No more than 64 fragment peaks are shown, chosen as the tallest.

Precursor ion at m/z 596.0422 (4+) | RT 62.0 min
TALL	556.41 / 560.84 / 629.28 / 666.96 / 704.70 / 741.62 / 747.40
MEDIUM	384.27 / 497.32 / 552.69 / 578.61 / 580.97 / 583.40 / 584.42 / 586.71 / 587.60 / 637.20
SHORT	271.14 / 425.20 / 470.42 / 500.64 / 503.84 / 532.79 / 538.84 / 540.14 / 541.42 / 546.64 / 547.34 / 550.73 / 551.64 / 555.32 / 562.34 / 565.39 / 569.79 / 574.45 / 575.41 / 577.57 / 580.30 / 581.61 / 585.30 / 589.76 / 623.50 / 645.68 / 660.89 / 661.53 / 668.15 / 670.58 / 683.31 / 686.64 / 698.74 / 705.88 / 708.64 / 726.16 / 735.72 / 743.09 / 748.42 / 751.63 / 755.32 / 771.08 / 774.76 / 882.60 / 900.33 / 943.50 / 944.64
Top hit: AAQLLNDM(ox)HVPFEMNALSAHR 0.98
Modifications: oxidation on M8
Formula: C102H161N31O31S2
Error: -0.8 ppm
Bonds covered: 7 of 20
Measured neutral mass: 2380.140 Da
Marked peaks: 704.70 y18+++ | 666.96 y17+++ | 747.40 y19+++ | 629.28 y16+++ | 637.20 y11++ | 583.40 y5 | 384.27 b4 | 497.32 b5 | 470.42 y4 | 555.32 b10++ | 271.14 b3

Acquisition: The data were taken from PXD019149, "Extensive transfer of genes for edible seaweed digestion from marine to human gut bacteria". The sample comes from Bacteroides thetaiotaomicron. Sample conditions: strain: 3731. Enzymatic digestion was performed using trypsin. The instrument in this experiment was LTQ Orbitrap Classic; ions were fragmented by CID. Fragments were measured at unit resolution, so match them within 0.5 m/z.